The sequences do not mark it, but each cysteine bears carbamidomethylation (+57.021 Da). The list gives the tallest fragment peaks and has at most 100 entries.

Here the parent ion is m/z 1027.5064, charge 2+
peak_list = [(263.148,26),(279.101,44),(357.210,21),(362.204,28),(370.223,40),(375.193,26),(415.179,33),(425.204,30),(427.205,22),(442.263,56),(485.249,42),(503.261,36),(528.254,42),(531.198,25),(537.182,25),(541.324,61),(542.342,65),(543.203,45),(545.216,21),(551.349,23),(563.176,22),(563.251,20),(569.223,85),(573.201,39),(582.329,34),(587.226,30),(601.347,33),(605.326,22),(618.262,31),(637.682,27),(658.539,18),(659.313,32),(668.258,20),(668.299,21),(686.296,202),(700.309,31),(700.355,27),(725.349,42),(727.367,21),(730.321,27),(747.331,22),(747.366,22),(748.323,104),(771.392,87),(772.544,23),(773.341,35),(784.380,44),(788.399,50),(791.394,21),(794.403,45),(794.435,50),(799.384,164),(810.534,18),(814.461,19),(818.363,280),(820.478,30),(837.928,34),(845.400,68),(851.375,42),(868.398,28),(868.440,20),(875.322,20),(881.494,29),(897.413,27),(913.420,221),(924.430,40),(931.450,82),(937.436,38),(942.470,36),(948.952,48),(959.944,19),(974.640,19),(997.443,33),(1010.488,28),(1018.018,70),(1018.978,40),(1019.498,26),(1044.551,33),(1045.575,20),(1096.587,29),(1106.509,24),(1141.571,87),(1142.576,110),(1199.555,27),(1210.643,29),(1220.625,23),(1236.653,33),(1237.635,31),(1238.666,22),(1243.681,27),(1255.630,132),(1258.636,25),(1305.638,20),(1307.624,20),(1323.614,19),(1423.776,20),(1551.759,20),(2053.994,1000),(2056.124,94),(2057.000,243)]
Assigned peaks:
| m/z | ion |
|---|---|
| 375.193 | y3 |
| 485.249 | y4-H2O |
| 503.261 | y4 |
| 569.223 | b6-H2O |
| 587.226 | b6 |
| 668.299 | b7-H2O |
| 686.296 | b7 |
| 747.331 | y6 |
| 771.392 | a8 |
| 799.384 | b8 |
| 818.363 | y7 |
| 913.420 | b9 |
| 931.450 | y8 |
| 1010.488 | b10 |
| 1018.978 | p-NH3++ |
| 1044.551 | y9 |
| 1141.571 | y10 |
| 1142.576 | y10 M+1 |
| 1236.653 | b12 |
| 1237.635 | y11-H2O |
| 1255.630 | y11 |
| 1551.759 | b15 |
Peptide: GDALDDVINPLIAEDQAER
Match confidence: 99%
Modifications: none
Monoisotopic mass: 2052.9964 Da
Precursor error: +0.9 ppm
Backbone bonds with an ion: 10 of 18
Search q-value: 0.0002
Protein match: Peptide chain release factor 1 (prfA, Q9A9V5)
Position in protein: 329-347
Protein's organism: Caulobacter vibrioides
Measured neutral mass: 2052.998 Da
Specificity: one end was not made by the enzyme

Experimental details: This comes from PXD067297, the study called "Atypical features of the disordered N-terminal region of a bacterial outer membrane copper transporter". The sample was prepared from Caulobacter vibrioides NA1000. Experimental condition: strain: NA1000; medium: PYE. The peptides come from proteins digested with trypsin. What were the spectra measured on? timsTOF Pro.